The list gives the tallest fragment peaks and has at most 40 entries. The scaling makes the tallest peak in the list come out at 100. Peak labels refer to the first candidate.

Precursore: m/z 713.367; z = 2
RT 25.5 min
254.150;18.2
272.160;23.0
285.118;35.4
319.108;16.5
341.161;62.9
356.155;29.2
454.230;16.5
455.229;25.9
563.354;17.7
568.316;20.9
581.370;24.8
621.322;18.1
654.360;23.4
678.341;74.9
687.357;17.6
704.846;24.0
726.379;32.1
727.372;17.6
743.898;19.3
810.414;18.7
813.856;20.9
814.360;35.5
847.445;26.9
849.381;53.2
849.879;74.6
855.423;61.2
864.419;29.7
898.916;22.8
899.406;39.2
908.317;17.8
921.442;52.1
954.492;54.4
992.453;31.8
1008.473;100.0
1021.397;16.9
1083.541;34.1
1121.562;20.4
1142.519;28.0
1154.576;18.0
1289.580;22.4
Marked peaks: y2 (285.12); y3 (356.16); y4 (455.23); y5 (568.32); y7 (726.38); y8 (855.42); y9 (954.49); y10 (1083.54); y11 (1154.58); b3 (272.16); b3-H2O (254.15); b5-H2O (454.23); prec-NH3(2+) (704.85)
Leading candidate: LGTAEVESALVAHE
Probability correct: 0.99
Modified residues: none | Elemental formula: C61H100N16O23 | Calculated mass: 1424.7147 Da | Share of listed intensity explained: 30% | Cleavages seen: 9 of 13 | From protein: Acetyl-coenzyme A synthetase (acsA, Q1D984) | Position in protein: 540-553 | Taxon: Myxococcus xanthus | Precursor neutral mass: 1424.719 Da | Cleavage: one end was not made by the enzyme | Residues whose order the peaks leave open: L1-T3, S8-A9, H13-E14

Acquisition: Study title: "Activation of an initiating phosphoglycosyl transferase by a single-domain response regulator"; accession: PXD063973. This one is from Myxococcus xanthus DK 1622. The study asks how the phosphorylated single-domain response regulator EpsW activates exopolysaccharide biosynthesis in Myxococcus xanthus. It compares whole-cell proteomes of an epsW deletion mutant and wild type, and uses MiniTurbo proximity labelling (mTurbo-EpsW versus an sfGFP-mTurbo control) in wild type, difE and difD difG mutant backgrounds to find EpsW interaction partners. Experimental condition: strain: DK1622 background; material: cells. The peptides result from digestion with trypsin. The instrument was Orbitrap Exploris 480, and the fragmentation method was HCD.